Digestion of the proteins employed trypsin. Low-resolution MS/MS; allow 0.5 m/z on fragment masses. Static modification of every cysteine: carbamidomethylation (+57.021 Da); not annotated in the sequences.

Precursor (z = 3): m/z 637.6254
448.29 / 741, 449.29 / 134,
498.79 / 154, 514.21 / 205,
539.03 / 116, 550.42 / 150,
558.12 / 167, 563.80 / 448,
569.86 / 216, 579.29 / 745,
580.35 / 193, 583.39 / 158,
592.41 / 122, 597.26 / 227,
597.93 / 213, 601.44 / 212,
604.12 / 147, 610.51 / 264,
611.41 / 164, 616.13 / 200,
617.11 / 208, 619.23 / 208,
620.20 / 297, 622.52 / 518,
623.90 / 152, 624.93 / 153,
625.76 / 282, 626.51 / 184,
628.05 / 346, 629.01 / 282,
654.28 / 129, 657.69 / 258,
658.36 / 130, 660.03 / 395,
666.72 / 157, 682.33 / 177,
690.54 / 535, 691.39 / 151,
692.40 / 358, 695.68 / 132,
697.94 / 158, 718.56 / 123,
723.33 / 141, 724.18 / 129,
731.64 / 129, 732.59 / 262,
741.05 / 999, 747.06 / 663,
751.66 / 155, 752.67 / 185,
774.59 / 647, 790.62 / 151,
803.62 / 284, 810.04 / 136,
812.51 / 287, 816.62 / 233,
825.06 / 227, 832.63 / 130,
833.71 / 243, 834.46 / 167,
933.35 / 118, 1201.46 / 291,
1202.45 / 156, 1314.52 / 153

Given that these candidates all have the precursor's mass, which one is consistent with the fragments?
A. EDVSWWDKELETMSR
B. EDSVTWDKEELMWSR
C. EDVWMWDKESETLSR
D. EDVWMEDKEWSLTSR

B, i.e. EDSVTWDKEELMWSR. Per candidate, the matched b and y ions number 5 for A, 13 for B, 7 for C and 8 for D.

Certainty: 99%
Fragment matches: 448.29 -> y3, 449.29 -> y3 iso1, 514.21 -> b5-18, 579.29 -> y4, 580.35 -> y4 iso1, 597.26 -> y9^2, 610.51 -> b10^2, 666.72 -> b11^2, 690.54 -> y10^2, 692.40 -> y5, 741.05 -> y11^2, 790.62 -> y12^2